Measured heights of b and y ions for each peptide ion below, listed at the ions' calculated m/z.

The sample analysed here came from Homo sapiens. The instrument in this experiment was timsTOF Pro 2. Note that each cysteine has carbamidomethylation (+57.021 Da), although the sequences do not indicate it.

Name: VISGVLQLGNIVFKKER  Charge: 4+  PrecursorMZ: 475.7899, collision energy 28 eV
707.420  100% [y5]
357.213  94% [b4]
456.282  70% [b5]
545.822  55% [y9 2+]
806.488  45% [y6]
1203.721  42% [y10]
560.352  23% [y4]

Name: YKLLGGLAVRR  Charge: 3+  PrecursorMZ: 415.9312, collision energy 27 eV
477.814  100% [y9 2+]
336.219  53% [y6 2+]
364.730  47% [y7 2+]
501.326  45% [y4]
421.272  41% [y8 2+]
405.250  35% [b3]
614.410  23% [y5]
541.861  21% [y10 2+]
536.337  16% [b10 2+]
331.220  8% [y2]
728.453  7% [y7]
841.537  7% [y8]

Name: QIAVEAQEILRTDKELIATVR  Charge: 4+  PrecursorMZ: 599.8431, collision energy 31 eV
651.380  100% [y11 2+]
375.235  48% [y3]
446.272  48% [y4]
929.578  41% [y8]
801.483  38% [y7]
672.440  30% [y6]
993.055  29% [y17 2+]
828.986  25% [y14 2+]
559.356  24% [y5]
707.922  11% [y12 2+]

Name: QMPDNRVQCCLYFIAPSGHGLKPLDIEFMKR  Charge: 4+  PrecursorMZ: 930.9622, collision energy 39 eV
912.993  100% [y16 2+]
783.337  86% [b12 2+]
1160.120  80% [y20 2+]
485.232  76% [b8 2+]
1005.054  64% [y18 2+]
355.686  62% [y5 2+]
260.106  61% [b2]
792.440  58% [y13 2+]
913.413  54% [b14 2+]
823.449  46% [y6]
701.805  41% [b11 2+]
997.458  38% [b16 2+]
969.457  34% [b8]
645.263  31% [b10 2+]
1078.588  31% [y19 2+]
948.512  30% [y17 2+]
574.810  14% [y9 2+]
1129.488  14% [b9]
1148.613  14% [y9]

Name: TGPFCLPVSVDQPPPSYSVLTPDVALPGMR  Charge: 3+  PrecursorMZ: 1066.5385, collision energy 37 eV
403.198  100% [b4]
900.472  96% [y17 2+]
460.234  94% [y4]
955.503  91% [y9]
573.318  88% [y5]
676.312  86% [b6]
1058.534  69% [b10]
1355.735  66% [y13]
478.255  62% [y9 2+]
1056.551  58% [y10]
1213.125  58% [y23 2+]
948.998  53% [y18 2+]
1169.635  47% [y11]
634.855  43% [y12 2+]
872.433  42% [b8]
1301.620  36% [b12]
585.321  34% [y11 2+]
528.779  32% [y10 2+]
563.228  30% [b5]
1163.591  30% [y22 2+]
644.355  14% [y6]
1261.652  13% [y24 2+]

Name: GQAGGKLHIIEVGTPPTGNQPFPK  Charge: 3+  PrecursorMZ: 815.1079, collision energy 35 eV
541.785  100% [y10 2+]
552.812  56% [b11 2+]
592.309  37% [y11 2+]
630.857  33% [b13 2+]
1082.563  32% [y10]
1361.754  32% [b14]
488.290  30% [b10 2+]
1104.616  29% [b11]
493.259  28% [y9 2+]
681.380  25% [b14 2+]
787.410  23% [y7]
749.405  21% [b8]
1183.611  18% [y11]
375.206  18% [b8 2+]
1203.684  18% [b12]
431.748  15% [b9 2+]
985.510  14% [y9]
729.907  13% [b15 2+]
620.820  12% [y12 2+]
975.573  12% [b10]
1339.700  12% [y13]
602.346  11% [b12 2+]
1240.632  11% [y12]
488.287  8% [y4]
1100.579  6% [b22 2+]
391.234  6% [y3]
616.345  6% [y5]
1260.706  6% [b13]
1468.743  6% [y14]

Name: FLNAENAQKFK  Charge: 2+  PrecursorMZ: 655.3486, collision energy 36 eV
864.457  100% [y7]
935.495  81% [y8]
294.181  69% [y2]
621.372  69% [y5]
1049.537  60% [y9]
375.203  58% [b3]
735.415  44% [y6]
1162.621  42% [y10]
261.160  29% [b2]

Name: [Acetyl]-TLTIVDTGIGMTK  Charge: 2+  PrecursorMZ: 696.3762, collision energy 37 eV
822.403  100% [y8]
921.471  53% [y9]
1135.603  50% [y11]
1034.555  48% [y10]
1248.687  46% [y12]
606.328  42% [y6]
549.307  41% [y5]
436.222  33% [y4]
248.160  18% [y2]
379.201  10% [y3]
707.376  10% [y7]

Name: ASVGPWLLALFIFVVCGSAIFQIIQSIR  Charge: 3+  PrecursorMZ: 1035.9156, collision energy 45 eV
375.235  100% [y3]
729.462  98% [y6]
638.375  93% [y11 2+]
1155.656  76% [b11]
895.504  60% [b9]
1141.640  53% [y20 2+]
1514.877  50% [b14]
711.382  47% [b7]
503.294  43% [y4]
1004.589  40% [y8]
1188.710  38% [y10]
857.520  36% [y7]
616.378  34% [y5]
746.901  28% [y13 2+]
1117.673  19% [y9]
1332.763  19% [y12]
598.298  17% [b6]
1268.740  17% [b12]
1492.794  17% [y13]

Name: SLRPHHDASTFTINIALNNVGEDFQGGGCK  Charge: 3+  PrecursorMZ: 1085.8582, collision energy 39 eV
881.455  100% [b16 2+]
1249.607  88% [b11]
732.373  87% [b13 2+]
1054.426  87% [y10]
789.395  78% [b14 2+]
1171.558  69% [y22 2+]
1264.590  67% [y24 2+]
1267.537  67% [y12]
845.937  63% [b15 2+]
995.019  57% [b18 2+]
1389.683  45% [b25 2+]
1194.606  43% [b22 2+]
843.422  42% [b7]
606.266  40% [y6]
1101.574  40% [b20 2+]
937.997  39% [b17 2+]
591.336  33% [b5]
1153.494  33% [y11]
1052.040  31% [b19 2+]
1381.580  18% [y13]
868.362  16% [y8]
1130.085  16% [b21 2+]
1350.655  16% [b12]

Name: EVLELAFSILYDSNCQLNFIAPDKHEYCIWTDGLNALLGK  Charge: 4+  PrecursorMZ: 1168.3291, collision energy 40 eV
430.302  100% [y4]
584.329  100% [b5]
655.366  95% [b6]
900.515  84% [y9]
471.245  69% [b4]
1001.563  48% [y10]
1115.635  45% [b10]
1115.552  38% [y19 2+]

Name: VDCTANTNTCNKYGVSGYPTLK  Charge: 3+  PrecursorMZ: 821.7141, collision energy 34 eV
1045.005  100% [y19 2+]
958.962  76% [y17 2+]
375.133  52% [b3]
893.380  50% [b16 2+]
901.941  48% [y16 2+]
1182.533  46% [y21 2+]
542.787  41% [y10 2+]
1125.020  40% [y20 2+]
994.481  38% [y18 2+]
851.417  38% [y15 2+]
678.382  37% [y6]
547.218  34% [b5]
458.297  31% [y4]
606.835  30% [y11 2+]
794.395  29% [y14 2+]
432.745  28% [y8 2+]
921.504  28% [y9]
743.872  27% [y13 2+]
800.330  27% [b14 2+]
864.483  26% [y8]
921.891  26% [b17 2+]
476.181  25% [b4]
621.361  24% [y5]
765.414  23% [y7]
977.399  23% [b9]
1251.473  22% [b11]
1326.705  21% [y12]
663.856  16% [y12 2+]
1102.473  15% [b20 2+]
771.819  13% [b13 2+]
849.864  12% [b15 2+]
1599.653  12% [b14]
661.261  8% [b6]
1486.736  8% [y13]
690.288  7% [b12 2+]
1084.567  7% [y10]
876.352  6% [b8]

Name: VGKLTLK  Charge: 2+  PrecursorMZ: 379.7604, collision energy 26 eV
602.424  100% [y5]
659.445  78% [y6]
285.192  43% [b3]
474.329  43% [y4]
361.245  19% [y3]